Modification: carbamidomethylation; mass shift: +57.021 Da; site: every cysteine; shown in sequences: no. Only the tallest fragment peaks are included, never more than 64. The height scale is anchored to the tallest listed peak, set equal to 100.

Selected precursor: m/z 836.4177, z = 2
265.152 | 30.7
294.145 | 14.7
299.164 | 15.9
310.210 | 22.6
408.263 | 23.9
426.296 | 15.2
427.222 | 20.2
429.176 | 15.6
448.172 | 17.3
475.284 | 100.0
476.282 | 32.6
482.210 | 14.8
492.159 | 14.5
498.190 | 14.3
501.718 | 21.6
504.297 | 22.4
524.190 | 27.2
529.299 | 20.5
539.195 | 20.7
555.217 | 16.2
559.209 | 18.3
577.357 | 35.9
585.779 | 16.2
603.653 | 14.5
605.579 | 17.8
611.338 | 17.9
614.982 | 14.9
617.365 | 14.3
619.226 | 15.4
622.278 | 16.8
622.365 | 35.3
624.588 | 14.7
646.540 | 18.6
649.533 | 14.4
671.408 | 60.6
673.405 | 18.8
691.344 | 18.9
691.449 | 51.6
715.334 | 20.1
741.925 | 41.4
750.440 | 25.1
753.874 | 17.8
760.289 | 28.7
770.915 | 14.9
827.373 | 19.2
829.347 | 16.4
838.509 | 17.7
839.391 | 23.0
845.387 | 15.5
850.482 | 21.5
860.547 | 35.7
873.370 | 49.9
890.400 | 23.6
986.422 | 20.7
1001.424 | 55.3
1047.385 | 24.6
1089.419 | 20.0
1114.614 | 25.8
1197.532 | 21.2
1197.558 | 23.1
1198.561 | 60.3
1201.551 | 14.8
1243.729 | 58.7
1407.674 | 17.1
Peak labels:
| m/z | ion |
|---|---|
| 265.15 | y2 +VF |
| 475.28 | y4 +PI |
| 671.41 | y6 +PV |
| 559.21 | b4 |
| 760.29 | b7 +SGG |
| 873.37 | b8 +L |
| 1001.42 | b9 +Q |
| 1197.56 | b11 +PV |
| 1407.67 | b13 +PI |
| 310.21 | internal VPI |
Proposed peptides:
- TYYMSGGLQPVPIVF (0.75)
- something unlisted (0.25)
Observed mass: 1670.821 Da

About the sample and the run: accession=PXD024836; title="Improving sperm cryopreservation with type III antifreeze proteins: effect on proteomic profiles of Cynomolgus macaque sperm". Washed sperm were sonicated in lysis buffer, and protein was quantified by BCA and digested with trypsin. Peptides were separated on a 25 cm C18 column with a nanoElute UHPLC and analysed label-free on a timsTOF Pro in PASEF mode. Cleavage enzyme: trypsin. Instrument used: timsTOF Pro.